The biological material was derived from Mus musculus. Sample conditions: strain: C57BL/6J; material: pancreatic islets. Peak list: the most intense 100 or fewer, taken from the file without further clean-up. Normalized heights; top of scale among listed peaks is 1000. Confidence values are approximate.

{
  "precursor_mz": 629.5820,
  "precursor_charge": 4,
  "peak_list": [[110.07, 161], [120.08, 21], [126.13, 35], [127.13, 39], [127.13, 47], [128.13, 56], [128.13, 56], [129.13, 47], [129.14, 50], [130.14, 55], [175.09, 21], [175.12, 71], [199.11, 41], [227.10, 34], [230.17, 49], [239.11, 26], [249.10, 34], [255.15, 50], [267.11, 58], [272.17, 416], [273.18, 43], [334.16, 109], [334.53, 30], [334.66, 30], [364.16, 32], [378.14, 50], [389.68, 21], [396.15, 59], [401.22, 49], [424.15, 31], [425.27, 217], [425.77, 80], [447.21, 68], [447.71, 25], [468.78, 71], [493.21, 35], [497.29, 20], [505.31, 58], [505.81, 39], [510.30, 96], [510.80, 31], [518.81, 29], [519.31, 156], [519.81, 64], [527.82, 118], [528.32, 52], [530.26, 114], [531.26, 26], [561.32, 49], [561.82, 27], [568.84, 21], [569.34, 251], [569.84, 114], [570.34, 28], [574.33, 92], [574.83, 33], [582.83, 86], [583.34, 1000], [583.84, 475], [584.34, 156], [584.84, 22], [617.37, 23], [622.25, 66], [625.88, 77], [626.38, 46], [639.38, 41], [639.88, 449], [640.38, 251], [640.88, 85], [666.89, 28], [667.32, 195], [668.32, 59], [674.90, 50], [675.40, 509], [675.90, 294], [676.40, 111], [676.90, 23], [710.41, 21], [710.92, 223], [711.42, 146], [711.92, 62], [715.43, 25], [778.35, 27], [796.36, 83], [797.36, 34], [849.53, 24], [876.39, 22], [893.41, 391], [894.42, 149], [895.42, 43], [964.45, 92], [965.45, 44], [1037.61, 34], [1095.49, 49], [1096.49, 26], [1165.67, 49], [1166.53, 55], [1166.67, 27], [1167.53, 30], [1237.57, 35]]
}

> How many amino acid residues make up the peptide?
It has 18 residues.

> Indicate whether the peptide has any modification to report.
Yes, it has a TMT 6/10/11-plex tag on the N-terminus, a TMT 6/10/11-plex tag on K1 and deamidation on N3.

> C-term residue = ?
R, arginine.

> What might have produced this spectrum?
- [TMT6plex]-K[TMT6plex]FN[Deamidated]STQIAAMAPEHEEPR (near certain, 99%)

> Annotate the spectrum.
y1 (175.12), y2 (272.17), y3 (401.22), y4 (530.26), y5 (667.32), y5^2 (334.16), y6 (796.36), y7 (893.41), y7^2 (447.21), y8 (964.45), y9 (1095.49), y10 (1166.53), y11 (1237.57), b3 (849.53), b3^2 (425.27), b4^2 (468.78), b5 (1037.61), b5^2 (519.31), b6 (1165.67), b6^2 (583.34), b7^2 (639.88), b8^2 (675.40), b9^2 (710.92), y2-NH3 (255.15), y6-H2O (778.35), y6-H2O^2 (389.68), y7-NH3 (876.39), b5-H2O^2 (510.30), b6-H2O^2 (574.33), b8-NH3^2 (666.89), int. PE-CO (199.11), int. PE (227.10), int. EH-CO (239.11), int. EH-H2O (249.10), int. EH (267.11), int. PEH (364.16), int. EHE-H2O (378.14), int. EHE (396.15), int. PEHE (493.21), int. PEHEE (622.25), imm(H) (110.07), imm(F) (120.08), whole tag (230.17), reporter ion (126.13), reporter ion (127.13), reporter ion (127.13), reporter ion (128.13), reporter ion (128.13), reporter ion (129.13), reporter ion (129.14), reporter ion (130.14), y2 isotope (273.18), y5^2 isotope (334.66), b3^2 isotope (425.77), y7^2 isotope (447.71), b5-H2O^2 isotope (510.80), b5^2 isotope (519.81), y4 isotope (531.26), b6-H2O^2 isotope (574.83), b6^2 isotope (583.84), b6^2 2nd isotope (584.34), b6^2 3rd isotope (584.84), b7^2 isotope (640.38), b7^2 2nd isotope (640.88), y5 isotope (668.32), b8^2 isotope (675.90), b8^2 2nd isotope (676.40), b8^2 3rd isotope (676.90), b9^2 isotope (711.42), b9^2 2nd isotope (711.92), y6 isotope (797.36), y7 isotope (894.42), y7 2nd isotope (895.42), y8 isotope (965.45), y9 isotope (1096.49), b6 isotope (1166.67), y10 isotope (1167.53)

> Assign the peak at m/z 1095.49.
Peak m/z 1095.49 -> y9: the last 9 residues (MAPEHEEPR), charge 1+.